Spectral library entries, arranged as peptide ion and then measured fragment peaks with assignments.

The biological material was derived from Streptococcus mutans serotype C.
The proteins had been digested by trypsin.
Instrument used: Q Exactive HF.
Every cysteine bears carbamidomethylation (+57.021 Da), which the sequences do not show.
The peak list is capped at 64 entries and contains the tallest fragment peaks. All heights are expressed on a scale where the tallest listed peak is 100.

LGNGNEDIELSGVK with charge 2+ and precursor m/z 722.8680
1) 110.071 / 100
2) 120.081 / 13
3) 129.102 / 45 [y1-H2O]
4) 130.086 / 12 [y1-NH3]
5) 136.076 / 22
6) 147.113 / 19 [y1]
7) 171.113 / 14 [b2]
8) 172.072 / 12 [internal GN]
9) 216.064 / 64
10) 216.090 / 72
11) 273.135 / 23
12) 301.128 / 21
13) 303.204 / 16 [y3]
14) 303.655 / 58
15) 303.697 / 28
16) 390.234 / 50 [y4]
17) 394.173 / 14
18) 503.319 / 26 [y5]
19) 632.363 / 59 [y6]
20) 745.441 / 55 [y7]
21) 860.469 / 66 [y8]
22) 989.505 / 47 [y9]
23) 1143.565 / 69 [y11-NH3]
24) 1160.573 / 15 [y11]
25) 1306.627 / 46
Estimated probability: 99%

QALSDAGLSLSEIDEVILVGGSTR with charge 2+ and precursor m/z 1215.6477
1) 180.459 / 7
2) 200.102 / 10 [b2]
3) 296.159 / 9 [b3-NH3]
4) 303.697 / 38
5) 313.186 / 8 [b3]
6) 477.239 / 89 [y5]
7) 497.229 / 8 [b5-H2O]
8) 498.219 / 7 [b5-NH3]
9) 569.259 / 9 [b6-NH3]
10) 576.309 / 26 [y6]
11) 626.276 / 29 [b7-NH3]
12) 689.394 / 44 [y7]
13) 802.473 / 25 [y8]
14) 1030.580 / 27 [y10]
15) 1145.611 / 33 [y11]
16) 1207.114 / 13 [parent-NH3^2]
17) 1258.703 / 14 [y12]
18) 1388.753 / 12
19) 1474.774 / 77 [y14]
20) 1475.757 / 46
21) 1587.829 / 34 [y15]
22) 1674.894 / 100 [y16]
23) 1676.868 / 23
24) 1787.965 / 9 [y17]
25) 1788.972 / 21
26) 1844.987 / 28 [y18]
27) 1846.015 / 44
28) 1916.016 / 22 [y19]
29) 1917.062 / 18
30) 2119.066 / 11
Estimated probability: 90%